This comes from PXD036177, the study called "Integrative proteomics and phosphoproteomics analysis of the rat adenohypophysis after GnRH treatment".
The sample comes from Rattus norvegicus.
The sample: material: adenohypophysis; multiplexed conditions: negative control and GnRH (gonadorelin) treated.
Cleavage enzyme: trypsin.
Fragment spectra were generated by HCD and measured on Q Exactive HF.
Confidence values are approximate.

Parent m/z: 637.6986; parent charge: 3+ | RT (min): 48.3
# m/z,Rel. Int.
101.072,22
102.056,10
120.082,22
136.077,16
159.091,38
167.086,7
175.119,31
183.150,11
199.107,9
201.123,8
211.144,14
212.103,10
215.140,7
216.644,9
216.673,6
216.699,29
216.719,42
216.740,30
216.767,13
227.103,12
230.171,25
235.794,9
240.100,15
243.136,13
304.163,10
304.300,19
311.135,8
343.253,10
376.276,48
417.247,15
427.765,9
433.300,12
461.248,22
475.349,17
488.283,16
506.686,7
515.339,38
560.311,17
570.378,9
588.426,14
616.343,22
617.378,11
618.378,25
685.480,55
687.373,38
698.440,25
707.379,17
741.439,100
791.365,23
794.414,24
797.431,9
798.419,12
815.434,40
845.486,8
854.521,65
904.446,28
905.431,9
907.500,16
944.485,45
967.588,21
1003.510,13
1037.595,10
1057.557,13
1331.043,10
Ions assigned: {"175.12": "y1", "304.16": "y2", "417.25": "y3", "488.28": "y4", "616.34": "y5", "687.37": "y6", "815.43": "y7", "944.49": "y8", "1057.56": "y9", "343.25": "b1", "515.34": "b3", "741.44": "b5", "854.52": "b6", "967.59": "b7", "797.43": "y7-H2O", "798.42": "y7-NH3", "101.07": "imm Q", "102.06": "imm E", "230.17": "whole tag"}
Leading candidate: [+229.1629]-LATPELLEQAQALER (0.99)
Modifications: a TMT 6/10/11-plex tag on the N-terminus; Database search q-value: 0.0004; Protein match: eEF1A lysine and N-terminal methyltransferase (Mettl13, A0A8I5ZV13); Protein positions: 666-680; Order taken from the database: A2-T3, P4-E5
Likely co-fragmented peptide: [+229.1629]-LLNQPNQWPLVK[+229.1629], 3+, precursor 636.72. Ions: y1 376.28, b3 570.38, y3 588.43, y4 685.48, b4 698.44, b7 1037.60